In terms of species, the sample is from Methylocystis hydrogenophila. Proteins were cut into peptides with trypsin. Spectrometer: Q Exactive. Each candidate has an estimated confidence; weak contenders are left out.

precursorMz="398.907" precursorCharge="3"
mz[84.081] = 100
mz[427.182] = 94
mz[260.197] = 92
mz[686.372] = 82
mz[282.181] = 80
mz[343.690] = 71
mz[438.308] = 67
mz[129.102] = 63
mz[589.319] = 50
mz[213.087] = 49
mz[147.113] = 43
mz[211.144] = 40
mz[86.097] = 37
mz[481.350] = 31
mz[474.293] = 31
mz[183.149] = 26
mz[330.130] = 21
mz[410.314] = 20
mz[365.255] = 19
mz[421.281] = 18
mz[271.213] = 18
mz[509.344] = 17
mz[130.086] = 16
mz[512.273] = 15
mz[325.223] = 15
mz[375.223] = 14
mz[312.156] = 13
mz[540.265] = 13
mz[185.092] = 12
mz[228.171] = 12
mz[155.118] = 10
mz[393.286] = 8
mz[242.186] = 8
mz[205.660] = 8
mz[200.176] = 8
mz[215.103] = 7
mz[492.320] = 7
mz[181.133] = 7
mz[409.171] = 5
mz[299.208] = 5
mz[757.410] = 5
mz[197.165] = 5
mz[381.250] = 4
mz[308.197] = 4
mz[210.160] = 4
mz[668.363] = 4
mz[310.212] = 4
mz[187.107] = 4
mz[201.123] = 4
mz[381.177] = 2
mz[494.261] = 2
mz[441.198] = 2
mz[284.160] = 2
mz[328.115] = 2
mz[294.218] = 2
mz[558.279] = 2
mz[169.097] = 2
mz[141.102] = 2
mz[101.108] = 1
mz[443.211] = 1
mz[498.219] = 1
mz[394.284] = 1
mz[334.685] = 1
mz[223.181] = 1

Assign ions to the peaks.
147.11: y1 +K, 260.20: y2 +L, 375.22: y3 +D, 474.29: y4 +V, 589.32: y5 +D, 686.37: y6 +P, 343.69: y6++, 757.41: y7 +A, 228.17: b2 +KV, 325.22: b3 +P, 438.31: b4 +L, 509.34: b5 +A, 129.10: y1-H2O, 130.09: y1-NH3, 242.19: y2-H2O, 668.36: y6-H2O, 334.69: y6-H2O++, 210.16: b2-H2O, 211.14: b2-NH3, 308.20: b3-NH3, 421.28: b4-NH3, 492.32: b5-NH3, 101.11: a1, 200.18: a2, 410.31: a4, 481.35: a5, 141.10: int. AP-CO, 169.10: int. AP, 185.09: int. PD-CO, 187.11: int. DV-CO, 213.09: int. PD, 215.10: int. DV, 282.18: int. PLA, 310.21: int. VPL, 312.16: int. PDV, 330.13: int. DVD, 381.25: int. VPLA, 427.18: int. PDVD, 443.21: int. DVDL, 494.26: int. PLAPD, 540.27: int. PDVDL, 84.08: imm. K-NH3, 86.10: imm. L/I

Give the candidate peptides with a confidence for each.
  KVPLAPDVDLK (high)